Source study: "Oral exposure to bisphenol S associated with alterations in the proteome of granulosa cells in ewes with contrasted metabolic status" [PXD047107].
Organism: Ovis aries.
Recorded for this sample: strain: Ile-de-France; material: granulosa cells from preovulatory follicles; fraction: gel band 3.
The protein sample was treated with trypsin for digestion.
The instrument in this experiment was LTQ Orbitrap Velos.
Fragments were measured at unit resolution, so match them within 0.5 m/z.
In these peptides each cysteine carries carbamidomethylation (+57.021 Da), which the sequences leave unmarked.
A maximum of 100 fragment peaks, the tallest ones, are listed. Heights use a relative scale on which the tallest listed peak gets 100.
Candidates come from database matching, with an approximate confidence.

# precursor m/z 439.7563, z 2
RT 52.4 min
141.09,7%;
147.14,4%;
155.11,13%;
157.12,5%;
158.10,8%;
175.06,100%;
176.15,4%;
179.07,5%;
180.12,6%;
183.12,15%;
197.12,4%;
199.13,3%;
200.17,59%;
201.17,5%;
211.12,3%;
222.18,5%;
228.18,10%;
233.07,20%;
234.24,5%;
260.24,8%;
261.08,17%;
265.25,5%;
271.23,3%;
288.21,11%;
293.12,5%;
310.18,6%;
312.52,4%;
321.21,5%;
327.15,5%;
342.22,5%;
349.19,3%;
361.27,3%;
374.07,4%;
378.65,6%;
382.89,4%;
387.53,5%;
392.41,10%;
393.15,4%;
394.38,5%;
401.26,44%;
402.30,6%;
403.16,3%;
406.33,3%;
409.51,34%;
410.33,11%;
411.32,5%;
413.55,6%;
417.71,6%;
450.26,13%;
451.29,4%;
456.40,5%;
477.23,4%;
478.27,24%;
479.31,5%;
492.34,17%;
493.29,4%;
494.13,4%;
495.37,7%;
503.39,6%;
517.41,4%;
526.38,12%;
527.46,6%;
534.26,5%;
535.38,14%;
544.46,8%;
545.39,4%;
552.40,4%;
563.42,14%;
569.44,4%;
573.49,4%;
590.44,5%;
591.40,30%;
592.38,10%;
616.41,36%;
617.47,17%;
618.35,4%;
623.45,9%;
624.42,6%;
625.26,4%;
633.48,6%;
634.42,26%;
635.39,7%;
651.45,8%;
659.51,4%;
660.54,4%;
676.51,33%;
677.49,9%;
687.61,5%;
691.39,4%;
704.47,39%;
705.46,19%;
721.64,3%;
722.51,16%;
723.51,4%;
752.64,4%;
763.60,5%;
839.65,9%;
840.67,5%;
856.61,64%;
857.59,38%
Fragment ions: [(175.06, "y1 +R"), (288.21, "y2 +L"), (401.26, "y3 +I"), (552.40, "y4 +E(+21.98)"), (651.45, "y5 +V"), (228.18, "b2 +NI"), (327.15, "b3 +V"), (478.27, "b4 +E(+21.98)"), (591.40, "b5 +I"), (704.47, "b6 +L"), (157.12, "y1-H2O"), (158.10, "y1-NH3"), (271.23, "y2-NH3"), (535.38, "y4-NH3"), (634.42, "y5-NH3"), (211.12, "b2-NH3"), (310.18, "b3-NH3"), (200.17, "a2"), (450.26, "a4"), (402.30, "y3 isotope"), (479.31, "b4 isotope"), (592.38, "b5 isotope"), (635.39, "y5-NH3 isotope"), (705.46, "b6 isotope")]
ID: NIVEILR, carrying a sodium ion in place of a proton (+21.982 Da) at an undetermined site
Posterior probability: 0.90
Close rivals: none in contention
Observed mass: 877.498 Da